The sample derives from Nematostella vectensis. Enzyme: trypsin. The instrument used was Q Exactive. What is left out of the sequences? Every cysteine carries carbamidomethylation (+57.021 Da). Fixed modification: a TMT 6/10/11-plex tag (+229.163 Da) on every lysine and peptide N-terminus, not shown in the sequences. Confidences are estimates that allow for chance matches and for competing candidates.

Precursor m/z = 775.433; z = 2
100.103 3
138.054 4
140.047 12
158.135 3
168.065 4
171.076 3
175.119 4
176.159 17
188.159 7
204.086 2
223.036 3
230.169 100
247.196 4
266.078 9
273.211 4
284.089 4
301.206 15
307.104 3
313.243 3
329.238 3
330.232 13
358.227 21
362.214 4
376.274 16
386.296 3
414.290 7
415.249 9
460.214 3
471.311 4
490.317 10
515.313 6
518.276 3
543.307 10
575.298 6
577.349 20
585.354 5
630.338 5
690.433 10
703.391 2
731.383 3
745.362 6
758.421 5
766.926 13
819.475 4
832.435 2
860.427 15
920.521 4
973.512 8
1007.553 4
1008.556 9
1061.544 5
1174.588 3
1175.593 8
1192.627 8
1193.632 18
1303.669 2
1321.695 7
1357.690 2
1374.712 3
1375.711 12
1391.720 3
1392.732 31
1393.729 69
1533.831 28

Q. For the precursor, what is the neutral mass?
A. By the relation M = (m/z − 1.00728) × 2, M is 1548.851 Da.

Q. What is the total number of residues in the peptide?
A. 10 amino acid residues.

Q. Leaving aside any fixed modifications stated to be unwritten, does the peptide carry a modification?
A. Negative.

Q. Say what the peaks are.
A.
- y1, 376.274
- y2, 490.317
- y3, 577.349
- y4, 690.433
- y5, 819.475
- y6, 920.521
- y7, 1007.553
- y9, 1192.627
- b1, 358.227
- b2, 415.249
- b3, 543.307
- b4, 630.338
- b5, 731.383
- b6, 860.427
- b7, 973.512
- b9, 1174.588
- a1, 330.232
- a3, 515.313
- a5, 703.391
- a6, 832.435
- intact tag, 230.169

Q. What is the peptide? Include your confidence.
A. QGQSTEISNK 99%

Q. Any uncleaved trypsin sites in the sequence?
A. Zero.

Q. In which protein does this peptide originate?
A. Uncharacterized protein (NEMVEDRAFT_v1g238452, A7RI49), residues 452 to 461.